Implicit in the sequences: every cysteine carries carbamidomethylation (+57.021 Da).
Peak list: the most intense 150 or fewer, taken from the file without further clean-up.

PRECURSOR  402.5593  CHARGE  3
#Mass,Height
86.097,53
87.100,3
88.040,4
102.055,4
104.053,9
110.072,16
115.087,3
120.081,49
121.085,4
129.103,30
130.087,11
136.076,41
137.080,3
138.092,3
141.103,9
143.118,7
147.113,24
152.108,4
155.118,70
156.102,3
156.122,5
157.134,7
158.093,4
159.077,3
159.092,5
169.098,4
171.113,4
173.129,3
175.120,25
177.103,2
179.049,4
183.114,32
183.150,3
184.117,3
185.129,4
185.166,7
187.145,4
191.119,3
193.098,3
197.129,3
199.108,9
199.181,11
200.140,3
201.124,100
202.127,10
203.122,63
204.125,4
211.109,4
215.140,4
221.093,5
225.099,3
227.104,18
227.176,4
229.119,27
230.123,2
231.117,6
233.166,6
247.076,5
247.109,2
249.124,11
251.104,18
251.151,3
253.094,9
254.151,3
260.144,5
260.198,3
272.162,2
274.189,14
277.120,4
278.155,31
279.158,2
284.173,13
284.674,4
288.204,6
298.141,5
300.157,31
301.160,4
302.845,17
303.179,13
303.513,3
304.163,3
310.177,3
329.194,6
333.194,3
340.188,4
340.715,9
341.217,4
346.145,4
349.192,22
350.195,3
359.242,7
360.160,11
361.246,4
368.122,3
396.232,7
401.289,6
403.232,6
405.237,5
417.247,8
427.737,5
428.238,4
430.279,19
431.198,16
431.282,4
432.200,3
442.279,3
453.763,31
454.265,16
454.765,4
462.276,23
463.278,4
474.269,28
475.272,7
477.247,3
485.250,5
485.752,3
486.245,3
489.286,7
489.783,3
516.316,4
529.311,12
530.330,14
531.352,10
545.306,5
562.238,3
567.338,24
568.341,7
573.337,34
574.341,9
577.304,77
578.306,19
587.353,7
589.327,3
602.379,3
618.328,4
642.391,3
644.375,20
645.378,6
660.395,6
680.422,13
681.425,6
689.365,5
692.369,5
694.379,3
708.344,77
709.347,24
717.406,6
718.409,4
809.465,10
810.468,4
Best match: EVAPEIHAALR
Confidence in the match: 99%
Alternatives: none found
Chemical formula: C53H88N16O16
Calculated mass: 1204.6564 Da
Mass error: -0.3 ppm
Matched intensity: 31%
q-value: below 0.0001
Measured neutral mass: 1204.656 Da
Residues whose order the peaks leave open: E1-V2
Assigned peaks: 175.120 (y1 +R), 288.204 (y2 +L), 359.242 (y3 +A), 430.279 (y4 +A), 567.338 (y5 +H), 284.173 (y5 2+), 680.422 (y6 +I), 340.715 (y6 2+), 809.465 (y7 +E), 405.237 (y7 2+), 453.763 (y8 2+ +P), 302.845 (y8 3+), 489.286 (y9 2+ +A), 229.119 (b2 +EV), 300.157 (b3 +A), 158.093 (y1-NH3), 396.232 (y7-H2O 2+), 211.109 (b2-H2O), 102.055 (a1), 201.124 (a2), 272.162 (a3), 298.141 (int(APE)), 340.188 (int(PEI)), 477.247 (int(PEIH)), 86.097 (imm(L/I)), 110.072 (imm(H)), 87.100 (imm(L/I) isotope), 202.127 (a2 isotope), 230.123 (b2 isotope), 284.674 (y5 2+ isotope), 301.160 (b3 isotope), 303.179 (y8 3+ isotope), 303.513 (y8 3+ 2nd isotope), 341.217 (y6 2+ isotope), 431.282 (y4 isotope), 454.265 (y8 2+ isotope), 454.765 (y8 2+ 2nd isotope), 489.783 (y9 2+ isotope), 568.341 (y5 isotope), 681.425 (y6 isotope), 810.468 (y7 isotope)

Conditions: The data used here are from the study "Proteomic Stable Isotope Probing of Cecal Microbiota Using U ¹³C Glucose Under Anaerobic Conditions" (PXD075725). Recorded for this sample: organism: mouse cecal microbiota; treatment: 100% U-13C glucose labelling; medium: deoxygenated M9 medium with 0.3 g/L sodium thioglycolate; setting: anaerobic incubation. Protease for the digest: trypsin. Note that the data were acquired on Orbitrap Fusion Lumos with HCD fragmentation.